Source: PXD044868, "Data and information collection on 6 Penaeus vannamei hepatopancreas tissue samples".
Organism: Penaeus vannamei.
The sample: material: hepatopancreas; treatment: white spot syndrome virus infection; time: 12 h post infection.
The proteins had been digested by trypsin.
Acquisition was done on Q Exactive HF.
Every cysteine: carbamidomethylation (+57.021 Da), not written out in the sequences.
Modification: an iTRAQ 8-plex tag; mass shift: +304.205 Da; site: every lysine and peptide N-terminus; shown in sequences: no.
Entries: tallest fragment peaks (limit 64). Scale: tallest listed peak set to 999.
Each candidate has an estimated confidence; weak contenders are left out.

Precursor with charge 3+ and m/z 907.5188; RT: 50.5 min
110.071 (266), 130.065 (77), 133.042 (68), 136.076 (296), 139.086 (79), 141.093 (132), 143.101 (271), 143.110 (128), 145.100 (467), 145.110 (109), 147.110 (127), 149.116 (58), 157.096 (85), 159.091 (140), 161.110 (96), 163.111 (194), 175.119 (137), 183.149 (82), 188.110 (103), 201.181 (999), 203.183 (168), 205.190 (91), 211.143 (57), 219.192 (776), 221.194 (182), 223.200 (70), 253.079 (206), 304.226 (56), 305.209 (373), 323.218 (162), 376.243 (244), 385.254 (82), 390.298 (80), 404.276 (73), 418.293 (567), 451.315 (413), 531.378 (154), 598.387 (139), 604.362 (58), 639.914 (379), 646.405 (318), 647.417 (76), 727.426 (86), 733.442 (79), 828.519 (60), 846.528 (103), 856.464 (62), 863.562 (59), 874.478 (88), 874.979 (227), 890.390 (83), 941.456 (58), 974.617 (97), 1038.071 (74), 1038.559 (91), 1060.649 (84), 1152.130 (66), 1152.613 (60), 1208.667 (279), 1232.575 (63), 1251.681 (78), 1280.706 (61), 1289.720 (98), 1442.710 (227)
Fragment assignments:
451.315: y1+ +K
598.387: y2+ +F
727.426: y3+ +E
856.464: y4+ +E
1232.575: y7+ +CSE
1442.710: y9+ +PL
1038.071: y12++ +SLK
1152.130: y14++ +LD
418.293: b1+ +L
531.378: b2+ +L
646.405: b3+ +D
733.442: b4+ +S
846.528: b5+ +L
639.914: b6++ +K
828.519: b5-H2O+
390.298: a1+
133.042: Imm-C(cam)
Proposed sequence: LLDSLKPLCSEEEFK
Match probability: 99%
Alternative assignments: -
Mods: only the fixed ones | Elemental formula: C101[13C]21H202N27[15N]3O36S | Precursor mass error: +4.1 ppm | Matched intensity: 27% | Backbone bonds with an ion: 11 of 14 | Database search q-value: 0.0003 | Taxon: Penaeus vannamei | Measured neutral mass: 2719.535 Da | Residues the ladder does not order: P7-L8, C9-E11